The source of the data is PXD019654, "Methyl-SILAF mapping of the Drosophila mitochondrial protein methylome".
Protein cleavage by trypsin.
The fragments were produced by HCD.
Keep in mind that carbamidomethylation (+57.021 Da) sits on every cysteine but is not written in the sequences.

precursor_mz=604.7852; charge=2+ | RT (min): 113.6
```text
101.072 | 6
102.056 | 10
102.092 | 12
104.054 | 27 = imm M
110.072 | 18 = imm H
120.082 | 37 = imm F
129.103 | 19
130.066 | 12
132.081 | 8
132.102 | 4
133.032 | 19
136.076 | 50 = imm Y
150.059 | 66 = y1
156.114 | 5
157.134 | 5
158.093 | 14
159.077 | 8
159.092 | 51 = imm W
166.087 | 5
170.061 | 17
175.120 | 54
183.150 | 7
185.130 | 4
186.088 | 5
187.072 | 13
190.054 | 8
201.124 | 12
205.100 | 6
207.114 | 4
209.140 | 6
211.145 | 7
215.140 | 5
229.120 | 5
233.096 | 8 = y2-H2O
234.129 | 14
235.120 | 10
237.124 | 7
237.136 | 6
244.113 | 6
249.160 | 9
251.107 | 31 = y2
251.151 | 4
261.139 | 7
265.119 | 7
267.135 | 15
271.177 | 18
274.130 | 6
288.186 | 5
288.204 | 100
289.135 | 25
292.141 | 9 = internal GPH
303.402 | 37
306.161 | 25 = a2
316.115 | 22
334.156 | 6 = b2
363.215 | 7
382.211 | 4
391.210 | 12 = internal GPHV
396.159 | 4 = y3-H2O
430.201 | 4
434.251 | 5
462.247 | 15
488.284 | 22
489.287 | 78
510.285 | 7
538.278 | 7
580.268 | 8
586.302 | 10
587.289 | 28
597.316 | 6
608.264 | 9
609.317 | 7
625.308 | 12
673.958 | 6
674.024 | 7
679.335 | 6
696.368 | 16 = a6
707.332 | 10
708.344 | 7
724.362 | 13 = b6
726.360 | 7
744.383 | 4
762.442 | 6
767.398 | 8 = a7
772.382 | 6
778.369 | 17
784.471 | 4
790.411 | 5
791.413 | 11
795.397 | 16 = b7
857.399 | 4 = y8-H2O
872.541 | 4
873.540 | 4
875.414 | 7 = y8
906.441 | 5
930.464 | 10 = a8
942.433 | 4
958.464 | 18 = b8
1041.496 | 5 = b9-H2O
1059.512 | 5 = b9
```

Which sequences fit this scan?
  WFGPHVAYTM (99%)

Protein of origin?
Hydroxysteroid dehydrogenase-like protein 2 (Hsdl2, Q9VB10), residues 160 to 169.

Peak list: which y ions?
y1, y2 and y8.

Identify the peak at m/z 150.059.
The signal at m/z 150.059 is annotated y1: the last residue (M), charge 1+.

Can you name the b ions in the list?
b2, b6, b7, b8 and b9.